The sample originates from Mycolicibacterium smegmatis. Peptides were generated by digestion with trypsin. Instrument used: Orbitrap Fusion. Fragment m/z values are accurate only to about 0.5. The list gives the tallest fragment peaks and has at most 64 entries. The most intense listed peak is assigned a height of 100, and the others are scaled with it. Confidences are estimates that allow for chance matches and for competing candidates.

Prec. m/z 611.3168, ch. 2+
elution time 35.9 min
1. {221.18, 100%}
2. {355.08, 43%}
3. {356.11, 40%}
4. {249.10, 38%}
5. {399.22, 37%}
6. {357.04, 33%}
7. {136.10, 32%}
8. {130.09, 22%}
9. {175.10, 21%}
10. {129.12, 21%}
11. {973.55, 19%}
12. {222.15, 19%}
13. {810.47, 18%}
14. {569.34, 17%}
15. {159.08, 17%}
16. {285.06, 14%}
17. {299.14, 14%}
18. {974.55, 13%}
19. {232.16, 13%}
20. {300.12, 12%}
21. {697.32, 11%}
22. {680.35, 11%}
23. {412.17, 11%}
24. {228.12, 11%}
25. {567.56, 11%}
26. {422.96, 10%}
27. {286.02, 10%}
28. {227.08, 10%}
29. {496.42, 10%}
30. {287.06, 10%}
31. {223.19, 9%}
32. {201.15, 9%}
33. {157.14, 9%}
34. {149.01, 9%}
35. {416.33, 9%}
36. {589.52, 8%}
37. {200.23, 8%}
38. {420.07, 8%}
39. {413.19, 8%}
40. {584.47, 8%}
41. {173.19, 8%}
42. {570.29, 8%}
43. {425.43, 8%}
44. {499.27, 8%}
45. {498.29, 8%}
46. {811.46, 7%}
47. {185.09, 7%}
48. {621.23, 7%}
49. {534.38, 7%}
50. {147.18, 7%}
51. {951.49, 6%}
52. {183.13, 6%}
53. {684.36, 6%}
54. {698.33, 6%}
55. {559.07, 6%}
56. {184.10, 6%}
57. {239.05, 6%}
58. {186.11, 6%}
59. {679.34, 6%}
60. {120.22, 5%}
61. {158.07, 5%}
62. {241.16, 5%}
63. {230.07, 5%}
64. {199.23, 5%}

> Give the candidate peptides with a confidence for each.
TFYLQAVHDK (prob. 99%)

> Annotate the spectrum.
221.18,a2
249.10,b2
399.22,y3
136.10,Imm-Y
130.09,y1-NH3
129.12,y1-H2O
973.55,y8
810.47,y7
569.34,y5
974.55,y8 M+1
232.16,b2-NH3
697.32,y6
680.35,y6-NH3
412.17,b3
570.29,y5 M+1
498.29,y4
811.46,y7 M+1
147.18,y1
698.33,y6 M+1
679.34,y6-H2O
120.22,Imm-F

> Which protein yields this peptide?
DUF3090 domain-containing protein (MSMEI_4094, I7G4K0), residues 26 to 35.

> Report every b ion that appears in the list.
b2 and b3.

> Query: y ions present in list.
y1, y3, y4, y5, y6, y7 and y8.